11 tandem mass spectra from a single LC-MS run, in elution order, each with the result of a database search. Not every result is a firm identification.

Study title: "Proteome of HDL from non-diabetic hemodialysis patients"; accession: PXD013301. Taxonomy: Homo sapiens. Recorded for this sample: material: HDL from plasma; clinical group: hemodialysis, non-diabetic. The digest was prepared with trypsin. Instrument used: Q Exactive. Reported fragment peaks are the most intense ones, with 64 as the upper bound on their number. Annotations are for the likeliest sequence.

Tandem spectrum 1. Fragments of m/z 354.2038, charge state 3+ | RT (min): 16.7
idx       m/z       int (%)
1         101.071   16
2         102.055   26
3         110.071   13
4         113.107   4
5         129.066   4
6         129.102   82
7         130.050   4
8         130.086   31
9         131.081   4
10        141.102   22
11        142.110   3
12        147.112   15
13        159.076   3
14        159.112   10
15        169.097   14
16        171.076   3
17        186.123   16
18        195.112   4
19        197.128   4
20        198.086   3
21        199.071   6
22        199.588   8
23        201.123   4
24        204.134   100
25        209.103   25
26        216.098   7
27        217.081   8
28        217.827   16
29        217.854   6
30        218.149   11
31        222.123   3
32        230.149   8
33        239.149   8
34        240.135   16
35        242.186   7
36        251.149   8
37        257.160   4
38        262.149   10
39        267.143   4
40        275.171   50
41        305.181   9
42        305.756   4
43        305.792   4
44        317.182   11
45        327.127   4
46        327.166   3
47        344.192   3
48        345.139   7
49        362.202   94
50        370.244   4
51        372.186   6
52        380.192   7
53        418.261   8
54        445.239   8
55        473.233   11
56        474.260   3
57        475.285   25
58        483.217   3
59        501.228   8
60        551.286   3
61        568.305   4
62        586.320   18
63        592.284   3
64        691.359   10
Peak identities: no assignments
Peptide call: unknown
Precursor neutral mass: 1059.590 Da

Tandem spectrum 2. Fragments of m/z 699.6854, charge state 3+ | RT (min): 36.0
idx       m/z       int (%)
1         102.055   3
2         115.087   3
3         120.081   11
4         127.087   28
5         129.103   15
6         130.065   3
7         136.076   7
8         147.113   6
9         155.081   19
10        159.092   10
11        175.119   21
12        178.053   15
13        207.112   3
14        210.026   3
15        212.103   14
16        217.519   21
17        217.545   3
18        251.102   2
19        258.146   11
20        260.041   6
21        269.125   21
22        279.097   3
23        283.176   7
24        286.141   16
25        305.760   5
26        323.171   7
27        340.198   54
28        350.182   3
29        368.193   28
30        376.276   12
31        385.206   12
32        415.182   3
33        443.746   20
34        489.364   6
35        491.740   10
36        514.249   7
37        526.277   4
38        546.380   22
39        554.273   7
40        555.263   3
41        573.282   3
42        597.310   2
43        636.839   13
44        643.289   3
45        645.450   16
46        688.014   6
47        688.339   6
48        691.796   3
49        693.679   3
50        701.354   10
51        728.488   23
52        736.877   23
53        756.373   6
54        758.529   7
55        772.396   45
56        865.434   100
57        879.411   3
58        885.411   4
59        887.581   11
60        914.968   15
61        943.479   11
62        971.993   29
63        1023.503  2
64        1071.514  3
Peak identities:
175.119	y1 +R
443.746	y7++
914.968	y16++
943.479	y17++ +G
971.993	y18++ +G
155.081	b2 +GP
212.103	b3 +G
269.125	b4 +G
1071.514	y9-NH3
127.087	a2
693.679	precursor-H2O+++
102.055	immonium E
159.092	immonium W
Peptide call: GPGGAWAAEVISN(deam)ARENIQR (prob. 0.55)
Precursor neutral mass: 2096.034 Da

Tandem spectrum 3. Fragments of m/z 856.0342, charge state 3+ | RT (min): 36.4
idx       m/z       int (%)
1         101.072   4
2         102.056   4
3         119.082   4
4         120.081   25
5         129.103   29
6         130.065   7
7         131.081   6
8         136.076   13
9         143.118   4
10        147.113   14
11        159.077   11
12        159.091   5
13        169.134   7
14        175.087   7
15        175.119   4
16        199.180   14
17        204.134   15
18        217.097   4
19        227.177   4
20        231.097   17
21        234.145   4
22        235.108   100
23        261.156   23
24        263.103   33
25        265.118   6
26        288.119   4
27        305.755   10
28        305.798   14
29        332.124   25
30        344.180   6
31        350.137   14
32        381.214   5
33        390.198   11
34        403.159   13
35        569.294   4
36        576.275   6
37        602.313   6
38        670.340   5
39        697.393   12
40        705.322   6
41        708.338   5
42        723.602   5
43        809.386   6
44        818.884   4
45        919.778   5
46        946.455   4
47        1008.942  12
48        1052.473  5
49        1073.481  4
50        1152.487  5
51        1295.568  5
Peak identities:
147.113	y1 +K
204.134	y2 +G
390.198	y3 +E(cam)
576.275	y4 +W
705.322	y5 +E
946.455	y7 +LQ
1295.568	y10 +YEG
1008.942	y16++
1073.481	y17++ +E
1152.487	y19++ +SA
263.103	b2 +DF
350.137	b3 +S
129.103	y1-H2O
332.124	b3-H2O
403.159	b4-H2O
235.108	a2
131.081	int(SA-CO)
159.077	int(SA)
288.119	int(SAE)
101.072	immonium Q
102.056	immonium E
120.081	immonium F
136.076	immonium Y
159.091	immonium W
Peptide call: DFSAEYEEDGKYEGLQEWE(cam)GK (prob. 0.70)
Precursor neutral mass: 2565.081 Da

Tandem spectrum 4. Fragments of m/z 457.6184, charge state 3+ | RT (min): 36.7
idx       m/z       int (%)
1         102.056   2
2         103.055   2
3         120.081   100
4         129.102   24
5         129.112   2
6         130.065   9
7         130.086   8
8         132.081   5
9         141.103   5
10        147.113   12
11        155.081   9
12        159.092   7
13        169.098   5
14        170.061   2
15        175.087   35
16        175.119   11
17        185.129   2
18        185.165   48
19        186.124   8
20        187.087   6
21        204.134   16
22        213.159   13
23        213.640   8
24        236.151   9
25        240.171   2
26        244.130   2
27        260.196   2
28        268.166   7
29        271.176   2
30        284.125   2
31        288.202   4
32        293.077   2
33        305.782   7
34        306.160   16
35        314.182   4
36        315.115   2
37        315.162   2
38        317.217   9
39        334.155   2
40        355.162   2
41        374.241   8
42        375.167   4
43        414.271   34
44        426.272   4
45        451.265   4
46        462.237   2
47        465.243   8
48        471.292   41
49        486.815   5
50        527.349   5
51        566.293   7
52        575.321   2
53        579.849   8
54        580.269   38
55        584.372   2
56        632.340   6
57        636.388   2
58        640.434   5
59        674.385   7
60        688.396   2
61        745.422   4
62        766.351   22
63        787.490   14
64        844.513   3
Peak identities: no assignments
Peptide call: unknown
Precursor neutral mass: 1369.833 Da

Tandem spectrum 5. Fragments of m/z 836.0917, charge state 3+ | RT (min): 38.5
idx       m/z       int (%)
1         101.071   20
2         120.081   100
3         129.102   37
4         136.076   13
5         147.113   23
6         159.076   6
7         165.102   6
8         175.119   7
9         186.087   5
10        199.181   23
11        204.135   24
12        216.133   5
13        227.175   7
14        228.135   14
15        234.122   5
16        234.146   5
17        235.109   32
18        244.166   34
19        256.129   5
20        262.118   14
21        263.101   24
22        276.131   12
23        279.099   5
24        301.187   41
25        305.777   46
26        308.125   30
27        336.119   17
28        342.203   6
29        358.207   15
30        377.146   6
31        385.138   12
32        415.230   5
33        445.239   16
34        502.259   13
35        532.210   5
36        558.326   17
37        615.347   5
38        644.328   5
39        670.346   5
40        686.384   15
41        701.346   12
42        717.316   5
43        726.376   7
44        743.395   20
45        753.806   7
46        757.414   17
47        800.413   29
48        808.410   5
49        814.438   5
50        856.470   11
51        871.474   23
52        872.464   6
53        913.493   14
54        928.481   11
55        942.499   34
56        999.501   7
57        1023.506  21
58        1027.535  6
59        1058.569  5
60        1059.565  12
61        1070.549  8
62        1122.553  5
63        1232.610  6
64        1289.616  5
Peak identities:
147.113	y1 +K
244.166	y2 +P
358.207	y3 +N
445.239	y4 +S
558.326	y5 +L
686.384	y6 +Q
757.414	y7 +A
871.474	y8 +N
942.499	y9 +A
1070.549	y10 +Q
701.346	b6
800.413	b7 +V
913.493	b8 +L
1027.535	b9 +N
1289.616	b11 +FD
129.102	y1-H2O
342.203	int(LEV)
377.146	int(NFD)
101.071	immonium Q
120.081	immonium F
Peptide call: (cam)-GESKLEVLNFDFQANAQLSNPK (prob. 0.25); GESK(cam)LEVLNFDFQANAQLSNPK (prob. 0.20); GESKLE(cam)VLNFDFQANAQLSNPK (prob. 0.15); GE(cam)SKLEVLNFDFQANAQLSNPK (prob. 0.10)
Positional isomers that this scan does not fully resolve.
Precursor neutral mass: 2505.253 Da

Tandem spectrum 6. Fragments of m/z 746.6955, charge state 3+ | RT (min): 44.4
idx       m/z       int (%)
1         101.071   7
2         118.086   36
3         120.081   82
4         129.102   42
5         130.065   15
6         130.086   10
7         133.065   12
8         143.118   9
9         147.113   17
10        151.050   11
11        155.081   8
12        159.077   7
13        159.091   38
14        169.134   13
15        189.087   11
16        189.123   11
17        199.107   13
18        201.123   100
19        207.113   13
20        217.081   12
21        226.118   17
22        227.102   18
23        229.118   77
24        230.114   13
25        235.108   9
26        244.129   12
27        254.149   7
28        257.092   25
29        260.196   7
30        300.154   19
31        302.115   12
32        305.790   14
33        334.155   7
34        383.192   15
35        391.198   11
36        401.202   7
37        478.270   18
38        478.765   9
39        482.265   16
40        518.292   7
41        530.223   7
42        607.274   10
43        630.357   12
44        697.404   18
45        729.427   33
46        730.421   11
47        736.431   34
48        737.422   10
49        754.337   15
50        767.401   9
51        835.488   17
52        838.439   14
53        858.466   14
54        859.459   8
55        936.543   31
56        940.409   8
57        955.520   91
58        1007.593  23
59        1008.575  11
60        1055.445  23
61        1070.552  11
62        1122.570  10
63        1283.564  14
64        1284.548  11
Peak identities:
118.086	y1 +V
189.123	y2 +A
630.357	y6
729.427	y7 +V
858.466	y8 +E
955.520	y9 +P
478.270	y9++
1070.552	y10 +D
244.129	b2 +DK
391.198	b3 +F
607.274	b5 +SE
754.337	b6 +F
940.409	b7 +W
1055.445	b8 +D
1283.564	b10 +LD
226.118	b2-H2O
227.102	b2-NH3
530.223	int(WDLD)
120.081	immonium F
159.091	immonium W
Peptide call: DKFSEFWDLDPEVRPTSAV (prob. 0.99)
Modified residues: none; Elemental formula: C102H148N24O33; Error: +0.3 ppm; Share of listed intensity explained: 39%; Precursor neutral mass: 2237.065 Da

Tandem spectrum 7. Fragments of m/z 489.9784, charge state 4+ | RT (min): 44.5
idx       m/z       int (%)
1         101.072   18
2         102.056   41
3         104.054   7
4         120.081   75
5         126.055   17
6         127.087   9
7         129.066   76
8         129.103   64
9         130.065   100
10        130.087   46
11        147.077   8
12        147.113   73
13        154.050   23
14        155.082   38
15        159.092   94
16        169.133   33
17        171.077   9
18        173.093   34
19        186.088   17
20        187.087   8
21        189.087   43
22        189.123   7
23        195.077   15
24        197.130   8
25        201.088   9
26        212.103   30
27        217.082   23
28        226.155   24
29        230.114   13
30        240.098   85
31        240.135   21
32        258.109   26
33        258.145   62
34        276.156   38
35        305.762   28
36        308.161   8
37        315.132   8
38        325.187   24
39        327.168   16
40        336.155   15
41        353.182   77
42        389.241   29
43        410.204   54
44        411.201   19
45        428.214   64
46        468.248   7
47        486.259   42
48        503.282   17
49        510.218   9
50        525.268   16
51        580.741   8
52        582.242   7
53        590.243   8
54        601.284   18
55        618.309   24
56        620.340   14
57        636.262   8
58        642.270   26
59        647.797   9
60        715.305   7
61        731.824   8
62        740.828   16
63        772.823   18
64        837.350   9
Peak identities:
147.113	y1 +K
276.156	y2 +E
389.241	y3 +L
503.282	y4 +N
642.270	y5 +D(al)
258.109	b2 +EQ
428.214	b4 +LG
525.268	b5 +P
129.103	y1-H2O
130.087	y1-NH3
258.145	y2-H2O
486.259	y4-NH3
240.098	b2-H2O
353.182	b3-H2O
410.204	b4-H2O
102.056	a1
230.114	a2
127.087	int(GP-CO)
155.082	int(GP)
169.133	int(PV-CO)
197.130	int(PV)
101.072	immonium Q
120.081	immonium F
159.092	immonium W
Peptide call: EQLGPVTQEFWDNLEK with an aluminium ion in place of three protons (+23.958 Da) (unlocalised) (prob. 0.90)
Precursor neutral mass: 1955.884 Da

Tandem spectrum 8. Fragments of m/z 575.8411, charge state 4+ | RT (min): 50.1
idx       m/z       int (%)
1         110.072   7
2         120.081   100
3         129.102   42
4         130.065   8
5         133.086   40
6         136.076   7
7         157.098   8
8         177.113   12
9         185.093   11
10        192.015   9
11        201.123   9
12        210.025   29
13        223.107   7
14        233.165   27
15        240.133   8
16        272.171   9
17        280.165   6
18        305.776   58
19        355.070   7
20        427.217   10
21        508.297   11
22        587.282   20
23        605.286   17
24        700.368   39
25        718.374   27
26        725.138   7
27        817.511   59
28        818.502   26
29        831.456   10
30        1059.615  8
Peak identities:
272.171	y2 +PR
508.297	y4 +HV
817.511	y7 +PVL
1059.615	y9 +EL
157.098	b1 +(cam)-V
605.286	b5
718.374	b6 +L
831.456	b7 +I
587.282	b5-H2O
700.368	b6-H2O
129.102	a1
185.093	int(PS)
201.123	int(SL)
427.217	int(PSLE)
110.072	immonium H
136.076	immonium Y
Peptide call: (cam)-VPSYTLILPSLELPVLHVPR (prob. 0.40)
Precursor neutral mass: 2299.335 Da

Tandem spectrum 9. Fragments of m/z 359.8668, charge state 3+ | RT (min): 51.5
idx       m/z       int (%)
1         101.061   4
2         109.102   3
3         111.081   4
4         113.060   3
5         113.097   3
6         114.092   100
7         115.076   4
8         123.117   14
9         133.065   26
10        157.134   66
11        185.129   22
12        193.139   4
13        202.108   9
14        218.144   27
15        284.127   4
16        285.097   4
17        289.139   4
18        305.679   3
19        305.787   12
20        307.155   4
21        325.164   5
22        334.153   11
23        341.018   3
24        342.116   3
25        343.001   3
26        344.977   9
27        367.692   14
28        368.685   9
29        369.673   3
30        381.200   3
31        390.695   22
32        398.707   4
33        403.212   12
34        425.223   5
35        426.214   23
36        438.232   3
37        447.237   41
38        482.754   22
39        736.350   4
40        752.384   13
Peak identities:
369.673	y5++
426.214	y6++ +L
482.754	y7++ +I
Peptide call: LILK(cm)EEM(ox)K (prob. 0.35)
Precursor neutral mass: 1076.579 Da

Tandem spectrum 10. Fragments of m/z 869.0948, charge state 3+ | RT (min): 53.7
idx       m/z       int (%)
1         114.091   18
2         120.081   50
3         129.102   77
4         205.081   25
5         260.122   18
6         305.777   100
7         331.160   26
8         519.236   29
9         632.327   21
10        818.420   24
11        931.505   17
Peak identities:
205.081	y1 +E(cam)
519.236	y4 +KGE
632.327	y5 +L
818.420	y7 +SV
931.505	y8 +L
260.122	b3 +STA
331.160	b4 +A
120.081	immonium F
Peptide call: STAAMSTYTGIFTDQVLSVLKGEE(cam) (prob. 0.25); STAAMSTYTGIFTDQVLSVLK(cam)GEE (prob. 0.05); STAAMSTYTGIFTDQVLSVLKGE(cam)E (prob. 0.05)
Positional isomers that this scan does not fully resolve.
Precursor neutral mass: 2604.263 Da

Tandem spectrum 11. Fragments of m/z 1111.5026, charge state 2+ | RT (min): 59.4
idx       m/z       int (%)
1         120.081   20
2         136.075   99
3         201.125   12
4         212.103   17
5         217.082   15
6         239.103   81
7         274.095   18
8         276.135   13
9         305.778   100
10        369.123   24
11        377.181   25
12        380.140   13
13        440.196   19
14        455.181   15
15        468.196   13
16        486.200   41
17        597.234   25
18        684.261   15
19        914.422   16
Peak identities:
239.103	y2 +YG
455.181	y4 +TD
486.200	b4
914.422	b8
369.123	b3-H2O
468.196	b4-H2O
597.234	b5-H2O
684.261	b6-H2O
201.125	int(SL)
217.082	int(ES)
276.135	int(FQ)
377.181	int(FQT)
120.081	immonium F
136.075	immonium Y
Peptide call: EPC(cam)VESLVSQYFQTVTDYG (prob. 0.60)
Precursor neutral mass: 2220.991 Da